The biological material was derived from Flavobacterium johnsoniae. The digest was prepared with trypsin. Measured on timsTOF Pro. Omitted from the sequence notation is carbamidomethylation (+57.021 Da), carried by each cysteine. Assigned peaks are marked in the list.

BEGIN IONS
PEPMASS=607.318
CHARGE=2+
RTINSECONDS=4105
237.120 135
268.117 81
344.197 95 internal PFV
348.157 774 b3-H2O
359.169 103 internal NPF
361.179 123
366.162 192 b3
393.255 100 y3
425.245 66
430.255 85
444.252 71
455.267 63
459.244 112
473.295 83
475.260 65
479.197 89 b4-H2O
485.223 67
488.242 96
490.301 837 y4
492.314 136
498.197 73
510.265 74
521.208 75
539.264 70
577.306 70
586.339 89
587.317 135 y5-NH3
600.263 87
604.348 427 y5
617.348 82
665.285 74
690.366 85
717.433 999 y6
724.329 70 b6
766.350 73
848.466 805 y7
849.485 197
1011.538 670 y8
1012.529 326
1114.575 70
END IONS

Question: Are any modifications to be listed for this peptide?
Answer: Nope.

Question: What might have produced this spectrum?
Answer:
- TTYMINPFVK 0.99

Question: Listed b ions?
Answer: b3 and b6.

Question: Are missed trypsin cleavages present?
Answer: Missed sites: 0.

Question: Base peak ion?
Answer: The m/z 717.433 peak is y6, meaning the last 6 residues (INPFVK), charge 1+.